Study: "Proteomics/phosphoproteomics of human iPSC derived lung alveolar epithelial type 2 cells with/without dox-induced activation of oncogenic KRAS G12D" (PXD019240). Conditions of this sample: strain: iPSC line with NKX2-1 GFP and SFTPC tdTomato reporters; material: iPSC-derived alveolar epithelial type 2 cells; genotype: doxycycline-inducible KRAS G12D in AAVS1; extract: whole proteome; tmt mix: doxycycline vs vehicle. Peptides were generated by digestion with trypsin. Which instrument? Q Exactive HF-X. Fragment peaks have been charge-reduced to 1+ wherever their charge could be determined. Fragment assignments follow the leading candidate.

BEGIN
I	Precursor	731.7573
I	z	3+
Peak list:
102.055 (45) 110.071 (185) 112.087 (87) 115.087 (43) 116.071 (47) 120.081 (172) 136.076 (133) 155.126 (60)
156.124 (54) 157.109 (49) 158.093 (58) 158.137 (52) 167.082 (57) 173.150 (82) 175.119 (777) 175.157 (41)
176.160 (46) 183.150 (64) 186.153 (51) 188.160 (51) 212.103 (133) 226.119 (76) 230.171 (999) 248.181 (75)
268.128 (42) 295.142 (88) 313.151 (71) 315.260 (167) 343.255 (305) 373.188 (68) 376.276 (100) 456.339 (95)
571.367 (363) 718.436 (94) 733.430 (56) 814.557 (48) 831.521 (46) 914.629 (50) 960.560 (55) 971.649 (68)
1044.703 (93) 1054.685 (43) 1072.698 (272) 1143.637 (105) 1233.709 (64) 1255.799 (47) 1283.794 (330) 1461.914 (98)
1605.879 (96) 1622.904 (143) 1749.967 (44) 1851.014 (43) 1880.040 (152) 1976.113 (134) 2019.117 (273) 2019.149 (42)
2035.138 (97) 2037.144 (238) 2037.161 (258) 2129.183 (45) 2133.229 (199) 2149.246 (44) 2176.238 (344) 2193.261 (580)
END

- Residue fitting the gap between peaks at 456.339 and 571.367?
  Here the gap is 115.028, a match for aspartate (D) with its residue mass of 115.027.

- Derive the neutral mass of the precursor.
  Neutral mass: 2192.250 Da; formula: (m/z − 1.00728) × 3.

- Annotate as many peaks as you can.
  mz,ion
102.055,imm E
112.087,imm R-NH3
120.081,imm F
157.109,y1-H2O+
158.093,y1-NH3+
175.119,y1+
230.171,tag ion
315.260,a1+
343.255,b1+
456.339,b2+
571.367,b3+
718.436,b4+
831.521,b5+
960.560,b6+
1233.709,y8+
1605.879,y11-NH3+
1622.904,y11+
1749.967,b11+
1851.014,y13+
2019.149,b13+
2193.261,prec+

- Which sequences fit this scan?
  {"[+229.1629]-LIDFLEC[+57.0215]GK[+229.1629]TNLRR": "almost certain"}

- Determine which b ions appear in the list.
  b1, b2, b3, b4, b5, b6, b11 and b13.

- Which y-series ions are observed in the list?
  y1, y8, y11 and y13.

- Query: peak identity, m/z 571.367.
  The signal at m/z 571.367 is annotated b3+: the first 3 residues (LID), charge 1+.